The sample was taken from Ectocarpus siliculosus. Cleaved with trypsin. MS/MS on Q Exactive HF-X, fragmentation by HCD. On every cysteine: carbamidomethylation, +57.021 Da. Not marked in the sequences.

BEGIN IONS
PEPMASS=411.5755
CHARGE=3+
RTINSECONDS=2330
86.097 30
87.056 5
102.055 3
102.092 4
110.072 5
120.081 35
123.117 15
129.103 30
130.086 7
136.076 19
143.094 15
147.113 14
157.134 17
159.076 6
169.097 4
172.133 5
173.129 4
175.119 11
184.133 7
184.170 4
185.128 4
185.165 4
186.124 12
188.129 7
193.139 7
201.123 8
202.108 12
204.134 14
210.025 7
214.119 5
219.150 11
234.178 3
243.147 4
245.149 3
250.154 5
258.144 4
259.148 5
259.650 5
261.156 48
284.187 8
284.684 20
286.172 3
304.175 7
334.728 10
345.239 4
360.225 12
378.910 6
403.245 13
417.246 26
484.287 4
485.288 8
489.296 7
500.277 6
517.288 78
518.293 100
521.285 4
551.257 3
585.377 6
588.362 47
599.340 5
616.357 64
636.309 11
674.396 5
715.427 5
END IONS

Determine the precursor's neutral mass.
It is 1231.705 Da, since (m/z − 1.00728) × 3 gives that value.

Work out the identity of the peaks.
147.113 = y1 | 204.134 = y2 | 261.156 = y3 | 360.225 = y4 | 417.246 = y5 | 518.293 = y6 | 259.650 = y6²⁺ | 304.175 = b2 | 403.245 = b3 | 517.288 = b4 | 259.148 = b4²⁺ | 616.357 = b5 | 715.427 = b6 | 129.103 = y1-H2O | 130.086 = y1-NH3 | 186.124 = y2-H2O | 243.147 = y3-H2O | 489.296 = a4 | 588.362 = a5 | 159.076 = internal-TG | 173.129 = internal-VT-CO | 201.123 = internal-VT | 214.119 = internal-VN | 258.144 = internal-VTG | 87.056 = immonium N | 120.081 = immonium F

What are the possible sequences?
RFVNVVTGVGGK
Confidence in the match: 99%

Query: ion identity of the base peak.
At m/z 518.293: y6, corresponding to the last 6 residues (TGVGGK), charge 1+.

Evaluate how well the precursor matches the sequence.
m/z calculated: 411.5752. Resulting error: +0.8 ppm.